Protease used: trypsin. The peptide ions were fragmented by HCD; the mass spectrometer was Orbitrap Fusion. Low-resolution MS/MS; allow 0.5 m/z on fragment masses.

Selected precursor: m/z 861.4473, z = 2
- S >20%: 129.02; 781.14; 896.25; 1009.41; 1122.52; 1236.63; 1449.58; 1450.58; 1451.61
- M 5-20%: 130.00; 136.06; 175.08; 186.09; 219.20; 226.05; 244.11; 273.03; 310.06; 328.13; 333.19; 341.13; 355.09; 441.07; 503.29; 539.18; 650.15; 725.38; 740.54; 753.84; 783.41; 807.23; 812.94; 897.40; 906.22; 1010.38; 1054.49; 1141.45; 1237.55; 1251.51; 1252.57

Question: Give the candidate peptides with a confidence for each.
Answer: SGKPTELLDMFGISAR
Confidence: secure, 99%
Close rivals: none in contention

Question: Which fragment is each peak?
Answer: 1449.58 -> y13; 1450.58 -> y13 M+1; 1009.41 -> y9; 1122.52 -> y10; 896.25 -> y8; 781.14 -> y7; 1010.38 -> y9 M+1; 1054.49 -> b10-H2O; 725.38 -> y13^2; 175.08 -> y1; 503.29 -> y5; 650.15 -> y6; 333.19 -> y3; 897.40 -> y8 M+1; 1251.51 -> y11; 273.03 -> b3

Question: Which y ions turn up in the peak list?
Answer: y1, y3, y5, y6, y7, y8, y9, y10, y11 and y13.

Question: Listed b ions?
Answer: b3.